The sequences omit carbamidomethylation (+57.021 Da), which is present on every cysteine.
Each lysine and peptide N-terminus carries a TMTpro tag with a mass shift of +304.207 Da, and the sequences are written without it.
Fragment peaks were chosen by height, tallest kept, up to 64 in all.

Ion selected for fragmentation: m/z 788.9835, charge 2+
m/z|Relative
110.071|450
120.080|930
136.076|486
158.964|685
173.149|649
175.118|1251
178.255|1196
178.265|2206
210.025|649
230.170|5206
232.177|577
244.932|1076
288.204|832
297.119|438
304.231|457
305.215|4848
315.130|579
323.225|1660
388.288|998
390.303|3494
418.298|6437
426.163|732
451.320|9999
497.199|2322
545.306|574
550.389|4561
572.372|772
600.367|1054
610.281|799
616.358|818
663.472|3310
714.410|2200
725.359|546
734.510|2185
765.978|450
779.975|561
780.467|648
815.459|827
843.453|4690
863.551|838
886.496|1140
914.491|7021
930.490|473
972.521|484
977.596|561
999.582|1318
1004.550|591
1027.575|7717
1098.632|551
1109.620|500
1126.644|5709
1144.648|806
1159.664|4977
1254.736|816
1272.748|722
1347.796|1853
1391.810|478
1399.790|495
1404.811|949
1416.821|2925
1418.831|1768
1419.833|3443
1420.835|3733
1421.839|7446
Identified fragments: {"y1 +K": 451.320, "y2 +V": 550.389, "y3 +L": 663.472, "y4 +A": 734.510, "y5 +E": 863.551, "y6 +N": 977.596, "y8 +E(-h2o)A": 1159.664, "b1 +I": 418.298, "b3 +E(-h2o)A": 600.367, "b4 +N": 714.410, "b5 +E": 843.453, "b6 +A": 914.491, "b7 +L": 1027.575, "b8 +V": 1126.644, "b8-NH3": 1109.620, "a1": 390.303, "a3": 572.372, "a5": 815.459, "a6": 886.496, "a7": 999.582, "parent-H2O^2": 779.975, "parent-NH3^2": 780.467, "internal-E(-h2o)AN": 297.119, "internal-ANE": 315.130, "internal-E(-h2o)ANE": 426.163, "whole tag": 305.215}
Peptide: IE(-h2o)ANEALVK
Estimated probability: 0.90
PTMs: dehydration on E2
Formula: C59[13C]14H123N13[15N]4O20
Calculated mass: 1575.9481 Da
Precursor error: +2.7 ppm
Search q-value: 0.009
Precursor neutral mass: 1575.952 Da
Residues whose order the peaks leave open: E2-A3

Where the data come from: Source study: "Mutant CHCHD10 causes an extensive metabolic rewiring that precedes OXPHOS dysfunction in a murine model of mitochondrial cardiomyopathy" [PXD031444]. The material is from Mus musculus. Digested with trypsin. Note that the data were acquired on Orbitrap Fusion Lumos with HCD fragmentation.